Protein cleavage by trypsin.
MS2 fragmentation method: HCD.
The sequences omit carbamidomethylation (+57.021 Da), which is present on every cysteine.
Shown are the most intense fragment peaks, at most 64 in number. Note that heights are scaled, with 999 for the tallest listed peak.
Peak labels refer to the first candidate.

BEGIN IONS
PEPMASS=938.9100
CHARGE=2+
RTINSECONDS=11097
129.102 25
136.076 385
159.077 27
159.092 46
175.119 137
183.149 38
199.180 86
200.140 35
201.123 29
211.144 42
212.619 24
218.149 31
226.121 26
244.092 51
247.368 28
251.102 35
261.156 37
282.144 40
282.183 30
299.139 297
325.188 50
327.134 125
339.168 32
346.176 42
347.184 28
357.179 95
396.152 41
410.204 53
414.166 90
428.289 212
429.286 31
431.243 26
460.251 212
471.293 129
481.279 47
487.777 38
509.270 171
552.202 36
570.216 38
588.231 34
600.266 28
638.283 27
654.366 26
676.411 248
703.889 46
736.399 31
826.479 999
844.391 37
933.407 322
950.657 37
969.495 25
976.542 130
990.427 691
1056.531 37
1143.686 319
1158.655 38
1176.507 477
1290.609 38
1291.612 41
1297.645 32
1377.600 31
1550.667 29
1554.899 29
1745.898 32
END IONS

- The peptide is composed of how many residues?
  It has 16 residues.

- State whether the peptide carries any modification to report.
  Modifications to report: none.

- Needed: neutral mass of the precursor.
  First m/z − 1.00728, then × 2: 1875.805 Da.

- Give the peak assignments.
  136.08 imm Y, 159.09 imm W, 175.12 y(1), 201.12 int(SI), 251.10 int(YS), 299.14 a(2), 327.13 b(2), 396.15 b(3)-H2O, 414.17 b(3), 460.25 y(4), 570.22 b(5)-H2O, 588.23 b(5), 933.41 y(8), 990.43 y(9), 1176.51 y(10)

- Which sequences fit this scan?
  YYSSSIWGPTCDGLDR
Chance of being right: 99%